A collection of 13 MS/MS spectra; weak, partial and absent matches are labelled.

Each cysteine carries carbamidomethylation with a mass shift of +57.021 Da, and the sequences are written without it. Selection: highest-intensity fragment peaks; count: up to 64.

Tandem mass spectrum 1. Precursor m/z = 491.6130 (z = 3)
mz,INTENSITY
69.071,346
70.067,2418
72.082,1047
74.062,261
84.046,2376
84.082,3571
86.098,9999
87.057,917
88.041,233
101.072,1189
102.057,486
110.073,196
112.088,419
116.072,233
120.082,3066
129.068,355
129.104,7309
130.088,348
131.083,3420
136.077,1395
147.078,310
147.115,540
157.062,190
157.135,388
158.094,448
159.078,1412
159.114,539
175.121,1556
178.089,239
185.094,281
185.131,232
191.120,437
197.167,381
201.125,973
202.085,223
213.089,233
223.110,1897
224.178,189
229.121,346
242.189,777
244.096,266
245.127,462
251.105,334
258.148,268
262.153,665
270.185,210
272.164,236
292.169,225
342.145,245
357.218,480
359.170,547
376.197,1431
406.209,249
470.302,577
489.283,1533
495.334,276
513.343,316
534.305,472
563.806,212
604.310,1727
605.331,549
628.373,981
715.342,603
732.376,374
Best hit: KLN[+0.9840]LSAKLDNNNK (confidence 98%)
What each peak is: y1 = 147.115, y1++ = 74.062, y2++ = 131.083, y4++ = 245.127, b2 = 242.189, b3 = 357.218, b4 = 470.302, b6 = 628.373, y1-H2O = 129.104, y1-NH3 = 130.088, b2-H2O = 224.178, internal LSA = 272.164, K-NH3 immonium = 84.082, L/I immonium = 86.098, N immonium = 87.057, D immonium = 88.041

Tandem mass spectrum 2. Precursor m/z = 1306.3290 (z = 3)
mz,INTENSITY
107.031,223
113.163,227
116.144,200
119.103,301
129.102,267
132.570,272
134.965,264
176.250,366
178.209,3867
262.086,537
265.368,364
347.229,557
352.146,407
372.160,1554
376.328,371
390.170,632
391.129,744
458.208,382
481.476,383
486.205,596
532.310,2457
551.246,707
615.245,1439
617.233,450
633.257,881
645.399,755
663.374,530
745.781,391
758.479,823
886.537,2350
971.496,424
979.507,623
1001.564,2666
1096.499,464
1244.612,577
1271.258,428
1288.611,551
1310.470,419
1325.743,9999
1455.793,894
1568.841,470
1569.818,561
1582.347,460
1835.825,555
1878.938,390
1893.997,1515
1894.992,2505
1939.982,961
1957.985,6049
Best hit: no confident match

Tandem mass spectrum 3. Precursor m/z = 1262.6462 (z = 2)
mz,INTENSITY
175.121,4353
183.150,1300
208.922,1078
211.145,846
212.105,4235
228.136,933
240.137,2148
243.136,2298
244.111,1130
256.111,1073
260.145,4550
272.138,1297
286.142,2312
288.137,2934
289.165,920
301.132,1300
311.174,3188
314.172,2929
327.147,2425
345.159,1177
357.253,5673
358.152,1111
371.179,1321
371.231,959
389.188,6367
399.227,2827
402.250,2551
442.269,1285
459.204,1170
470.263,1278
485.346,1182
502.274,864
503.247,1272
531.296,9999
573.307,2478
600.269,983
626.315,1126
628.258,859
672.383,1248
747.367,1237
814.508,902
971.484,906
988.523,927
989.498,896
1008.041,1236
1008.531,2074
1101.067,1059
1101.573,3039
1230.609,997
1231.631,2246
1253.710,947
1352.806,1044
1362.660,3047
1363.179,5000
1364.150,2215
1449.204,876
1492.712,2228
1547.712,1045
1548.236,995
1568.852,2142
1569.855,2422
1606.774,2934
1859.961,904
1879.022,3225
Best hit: none found

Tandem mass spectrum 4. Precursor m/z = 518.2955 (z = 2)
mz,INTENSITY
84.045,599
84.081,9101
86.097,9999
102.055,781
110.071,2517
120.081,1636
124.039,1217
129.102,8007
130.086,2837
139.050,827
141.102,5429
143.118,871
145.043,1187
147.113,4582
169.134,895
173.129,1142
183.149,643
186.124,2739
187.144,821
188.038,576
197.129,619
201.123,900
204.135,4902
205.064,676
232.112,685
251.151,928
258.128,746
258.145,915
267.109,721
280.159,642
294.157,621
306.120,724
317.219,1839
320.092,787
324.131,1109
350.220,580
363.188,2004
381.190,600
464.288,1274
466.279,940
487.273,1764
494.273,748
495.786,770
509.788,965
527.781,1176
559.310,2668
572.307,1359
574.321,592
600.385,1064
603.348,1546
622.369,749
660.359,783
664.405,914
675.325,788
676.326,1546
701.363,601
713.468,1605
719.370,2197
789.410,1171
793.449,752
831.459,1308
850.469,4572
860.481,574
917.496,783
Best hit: unknown

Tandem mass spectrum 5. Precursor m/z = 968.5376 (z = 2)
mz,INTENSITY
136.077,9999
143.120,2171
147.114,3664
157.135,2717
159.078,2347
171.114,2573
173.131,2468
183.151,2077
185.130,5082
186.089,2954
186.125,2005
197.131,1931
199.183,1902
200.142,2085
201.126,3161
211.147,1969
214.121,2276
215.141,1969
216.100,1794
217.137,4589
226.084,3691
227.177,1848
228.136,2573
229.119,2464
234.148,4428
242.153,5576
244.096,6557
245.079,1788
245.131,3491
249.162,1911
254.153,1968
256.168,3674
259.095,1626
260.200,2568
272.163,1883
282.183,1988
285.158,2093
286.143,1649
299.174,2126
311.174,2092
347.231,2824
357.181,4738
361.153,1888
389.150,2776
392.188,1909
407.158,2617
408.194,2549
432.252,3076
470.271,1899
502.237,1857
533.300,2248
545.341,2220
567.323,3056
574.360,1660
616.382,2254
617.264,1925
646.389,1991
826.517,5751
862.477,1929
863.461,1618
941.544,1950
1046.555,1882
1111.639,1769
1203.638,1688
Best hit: unassigned

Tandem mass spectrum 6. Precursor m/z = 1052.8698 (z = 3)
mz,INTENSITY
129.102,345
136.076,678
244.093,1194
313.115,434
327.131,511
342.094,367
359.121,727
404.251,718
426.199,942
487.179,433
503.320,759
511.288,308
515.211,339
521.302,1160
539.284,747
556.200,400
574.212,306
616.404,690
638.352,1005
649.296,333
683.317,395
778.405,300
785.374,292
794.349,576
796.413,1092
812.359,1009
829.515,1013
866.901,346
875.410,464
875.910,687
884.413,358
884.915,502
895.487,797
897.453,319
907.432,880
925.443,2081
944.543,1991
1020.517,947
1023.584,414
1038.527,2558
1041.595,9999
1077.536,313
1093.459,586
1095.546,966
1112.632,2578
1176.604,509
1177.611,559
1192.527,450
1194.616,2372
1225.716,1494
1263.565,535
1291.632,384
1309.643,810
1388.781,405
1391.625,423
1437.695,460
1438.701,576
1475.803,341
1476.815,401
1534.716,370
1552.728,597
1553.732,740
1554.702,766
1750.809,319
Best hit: ELGPDHYIIGVDQDQSYLAPN[+0.9840]NVIVSAVK via the M+1 peak (confidence 95%)
What each peak is: y4 = 404.251, y5 = 503.320, y6 = 616.404, y8 = 829.515, y9 = 944.543, y10 = 1041.595, y10++ = 521.302, y11 = 1112.632, y12 = 1225.716, y13 = 1388.781, y14 = 1475.803, b6 = 649.296, b7 = 812.359, b8 = 925.443, b9 = 1038.527, b10 = 1095.546, b11 = 1194.616, b12 = 1309.643, b13 = 1437.695, b14 = 1552.728, b16++ = 884.413, y1-H2O = 129.102, y10-H2O = 1023.584, b7-H2O = 794.349, b8-H2O = 907.432, b9-H2O = 1020.517, b10-H2O = 1077.536, b11-H2O = 1176.604, b12-H2O = 1291.632, b14-H2O = 1534.716, b16-NH3 = 1750.809, b16-H2O++ = 875.410, a8 = 897.453, internal DQ = 244.093, internal PN[+0.9840]N = 327.131, internal DQD = 359.121, internal PN[+0.9840]NV = 426.199, internal DQDQ = 487.179, internal PN[+0.9840]NVI = 539.284, internal PN[+0.9840]NVIV = 638.352, Y immonium = 136.076, b16-H2O++ isotope = 875.910, b16++ isotope = 884.915, b11-H2O isotope = 1177.611, b13 isotope = 1438.701, y14 isotope = 1476.815, b14 isotope = 1553.732

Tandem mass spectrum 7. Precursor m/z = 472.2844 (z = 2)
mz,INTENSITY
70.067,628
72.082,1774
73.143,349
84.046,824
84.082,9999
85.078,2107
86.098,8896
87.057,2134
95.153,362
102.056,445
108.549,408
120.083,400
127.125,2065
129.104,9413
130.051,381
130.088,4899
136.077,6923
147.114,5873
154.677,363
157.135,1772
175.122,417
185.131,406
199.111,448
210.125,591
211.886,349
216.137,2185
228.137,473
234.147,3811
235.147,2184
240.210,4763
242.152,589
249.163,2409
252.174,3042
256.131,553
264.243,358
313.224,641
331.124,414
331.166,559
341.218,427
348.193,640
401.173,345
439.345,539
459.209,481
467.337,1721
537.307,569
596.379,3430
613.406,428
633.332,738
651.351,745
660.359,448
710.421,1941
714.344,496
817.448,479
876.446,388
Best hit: [+42.0106]-KLIAQNSK (confidence 99%)
What each peak is: y1 = 147.114, y2 = 234.147, y3 = 348.193, y6 = 660.359, b5 = 596.379, b6 = 710.421, y1-H2O = 129.104, y1-NH3 = 130.088, y2-H2O = 216.137, y3-NH3 = 331.166, Q-NH3 immonium = 84.046, K-NH3 immonium = 84.082, L/I immonium = 86.098, N immonium = 87.057

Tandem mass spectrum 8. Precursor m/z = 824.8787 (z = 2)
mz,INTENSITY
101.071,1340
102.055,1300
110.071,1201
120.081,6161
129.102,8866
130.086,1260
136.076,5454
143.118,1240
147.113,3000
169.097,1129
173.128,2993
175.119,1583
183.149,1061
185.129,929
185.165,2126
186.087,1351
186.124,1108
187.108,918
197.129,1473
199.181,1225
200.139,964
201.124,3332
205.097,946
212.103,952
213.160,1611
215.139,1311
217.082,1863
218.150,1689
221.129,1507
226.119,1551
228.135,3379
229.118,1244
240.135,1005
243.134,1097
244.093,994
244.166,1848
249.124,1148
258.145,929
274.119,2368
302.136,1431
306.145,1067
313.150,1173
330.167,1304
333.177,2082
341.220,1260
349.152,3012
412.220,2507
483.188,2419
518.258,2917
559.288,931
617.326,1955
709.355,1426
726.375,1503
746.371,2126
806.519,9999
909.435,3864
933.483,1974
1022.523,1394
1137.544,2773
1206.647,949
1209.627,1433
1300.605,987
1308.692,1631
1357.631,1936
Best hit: [+42.0106]-TFGYDLYEVGQDAK via the M+1 peak (confidence 90%)
What each peak is: y1 = 147.113, y2 = 218.150, y3 = 333.177, y5 = 518.258, y6 = 617.326, y7 = 746.371, y8 = 909.435, y9 = 1022.523, y10 = 1137.544, y11 = 1300.605, y12 = 1357.631, y1-H2O = 129.102, y1-NH3 = 130.086, y2-H2O = 200.139, y2-NH3 = 201.124, internal FGYD = 483.188, Q immonium = 101.071, E immonium = 102.055, F immonium = 120.081, Y immonium = 136.076

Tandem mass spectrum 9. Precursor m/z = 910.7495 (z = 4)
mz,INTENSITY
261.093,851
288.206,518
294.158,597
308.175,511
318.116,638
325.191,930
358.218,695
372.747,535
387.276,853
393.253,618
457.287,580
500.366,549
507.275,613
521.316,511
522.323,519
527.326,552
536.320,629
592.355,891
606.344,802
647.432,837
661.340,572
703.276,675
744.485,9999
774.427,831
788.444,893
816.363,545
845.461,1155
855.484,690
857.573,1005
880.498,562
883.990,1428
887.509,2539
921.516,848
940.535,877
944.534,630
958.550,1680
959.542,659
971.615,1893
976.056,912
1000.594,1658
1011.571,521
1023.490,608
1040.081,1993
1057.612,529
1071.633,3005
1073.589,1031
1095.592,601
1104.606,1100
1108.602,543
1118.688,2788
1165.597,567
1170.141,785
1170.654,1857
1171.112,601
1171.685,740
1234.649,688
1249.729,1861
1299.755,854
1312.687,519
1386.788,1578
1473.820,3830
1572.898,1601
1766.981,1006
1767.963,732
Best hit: unassigned

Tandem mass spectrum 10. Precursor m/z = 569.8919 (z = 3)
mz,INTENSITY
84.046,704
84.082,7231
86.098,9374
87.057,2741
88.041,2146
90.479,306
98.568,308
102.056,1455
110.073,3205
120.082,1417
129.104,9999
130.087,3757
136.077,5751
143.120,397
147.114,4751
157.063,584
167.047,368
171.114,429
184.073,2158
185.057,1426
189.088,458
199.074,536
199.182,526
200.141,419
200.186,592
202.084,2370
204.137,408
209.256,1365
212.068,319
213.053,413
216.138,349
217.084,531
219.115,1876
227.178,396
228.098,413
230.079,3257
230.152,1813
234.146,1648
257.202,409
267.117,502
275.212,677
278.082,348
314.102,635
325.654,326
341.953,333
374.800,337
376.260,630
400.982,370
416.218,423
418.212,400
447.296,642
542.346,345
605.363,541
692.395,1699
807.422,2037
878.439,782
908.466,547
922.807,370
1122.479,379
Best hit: none found

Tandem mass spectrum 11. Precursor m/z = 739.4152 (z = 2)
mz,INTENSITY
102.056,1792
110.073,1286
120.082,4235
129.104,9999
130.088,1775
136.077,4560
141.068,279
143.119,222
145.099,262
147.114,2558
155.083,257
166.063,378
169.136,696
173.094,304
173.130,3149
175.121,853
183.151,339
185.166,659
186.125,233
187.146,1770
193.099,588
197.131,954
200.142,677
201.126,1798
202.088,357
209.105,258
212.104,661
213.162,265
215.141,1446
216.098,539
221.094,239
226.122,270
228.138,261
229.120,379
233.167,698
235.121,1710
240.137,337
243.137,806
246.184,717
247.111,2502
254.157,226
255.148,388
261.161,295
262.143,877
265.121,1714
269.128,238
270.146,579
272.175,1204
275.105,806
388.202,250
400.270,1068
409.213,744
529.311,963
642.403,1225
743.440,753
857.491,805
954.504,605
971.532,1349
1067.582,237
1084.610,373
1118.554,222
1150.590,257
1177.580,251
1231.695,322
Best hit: unidentified

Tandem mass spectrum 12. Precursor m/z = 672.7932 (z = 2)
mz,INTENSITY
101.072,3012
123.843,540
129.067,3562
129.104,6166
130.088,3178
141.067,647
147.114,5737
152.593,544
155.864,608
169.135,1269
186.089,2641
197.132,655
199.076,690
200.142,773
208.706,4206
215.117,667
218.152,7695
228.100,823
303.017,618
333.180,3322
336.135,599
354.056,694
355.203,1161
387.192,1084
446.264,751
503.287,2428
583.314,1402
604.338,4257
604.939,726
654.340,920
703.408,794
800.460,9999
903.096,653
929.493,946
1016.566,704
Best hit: unassigned

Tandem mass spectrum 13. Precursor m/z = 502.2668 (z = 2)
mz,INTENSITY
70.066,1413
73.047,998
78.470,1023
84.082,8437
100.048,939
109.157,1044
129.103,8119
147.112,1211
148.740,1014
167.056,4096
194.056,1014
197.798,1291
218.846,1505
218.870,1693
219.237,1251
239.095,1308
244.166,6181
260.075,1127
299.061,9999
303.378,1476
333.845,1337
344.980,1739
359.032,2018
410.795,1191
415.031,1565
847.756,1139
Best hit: none found

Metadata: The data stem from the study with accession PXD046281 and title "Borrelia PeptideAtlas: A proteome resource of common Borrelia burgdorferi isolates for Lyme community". The biological source of the sample is Borreliella burgdorferi.